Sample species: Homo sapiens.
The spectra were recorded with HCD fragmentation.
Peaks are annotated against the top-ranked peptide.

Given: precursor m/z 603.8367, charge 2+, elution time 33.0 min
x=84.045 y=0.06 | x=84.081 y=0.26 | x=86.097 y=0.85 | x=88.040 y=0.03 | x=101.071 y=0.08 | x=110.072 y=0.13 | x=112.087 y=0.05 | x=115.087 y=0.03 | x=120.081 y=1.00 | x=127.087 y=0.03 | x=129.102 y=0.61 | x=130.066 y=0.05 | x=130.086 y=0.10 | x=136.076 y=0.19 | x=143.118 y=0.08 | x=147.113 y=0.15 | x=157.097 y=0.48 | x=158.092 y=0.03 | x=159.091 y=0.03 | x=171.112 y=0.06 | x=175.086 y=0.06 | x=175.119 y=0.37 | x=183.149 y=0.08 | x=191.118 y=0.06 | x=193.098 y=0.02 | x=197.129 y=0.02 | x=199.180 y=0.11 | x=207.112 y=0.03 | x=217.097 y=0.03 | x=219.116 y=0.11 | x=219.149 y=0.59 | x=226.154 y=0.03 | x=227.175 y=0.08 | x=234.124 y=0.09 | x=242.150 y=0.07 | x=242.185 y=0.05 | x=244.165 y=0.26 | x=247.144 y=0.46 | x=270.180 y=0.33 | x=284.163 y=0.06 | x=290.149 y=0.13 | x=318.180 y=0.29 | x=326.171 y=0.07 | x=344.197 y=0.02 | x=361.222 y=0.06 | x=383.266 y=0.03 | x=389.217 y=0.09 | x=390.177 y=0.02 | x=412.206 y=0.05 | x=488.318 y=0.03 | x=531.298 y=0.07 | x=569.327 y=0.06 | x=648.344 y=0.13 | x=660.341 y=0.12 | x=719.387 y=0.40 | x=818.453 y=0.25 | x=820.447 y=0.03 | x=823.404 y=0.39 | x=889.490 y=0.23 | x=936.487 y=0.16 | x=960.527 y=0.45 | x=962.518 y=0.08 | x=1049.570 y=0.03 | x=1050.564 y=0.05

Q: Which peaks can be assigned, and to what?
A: 86.097 immonium L/I, 112.087 immonium R-NH3, 120.081 immonium F, 143.118 AV-CO internal, 158.092 y1-NH3, 171.112 AV internal, 175.119 y1, 219.149 a2, 242.150 AAV internal, 247.144 b2, 290.149 FAA internal, 318.180 b3, 361.222 a4, 389.217 b4, 488.318 y4, 648.344 y5, 719.387 y6, 818.453 y7, 889.490 y8, 960.527 y9

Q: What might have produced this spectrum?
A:
#1 VFAAVAC[Carbamidomethyl]TVLR, probability 0.99

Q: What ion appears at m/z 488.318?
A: The m/z 488.318 peak is y4, meaning the last 4 residues (TVLR), charge 1+.

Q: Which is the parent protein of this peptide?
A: Protein-glutamine gamma-glutamyltransferase 2 (TGM2, P21980), residues 279 to 289.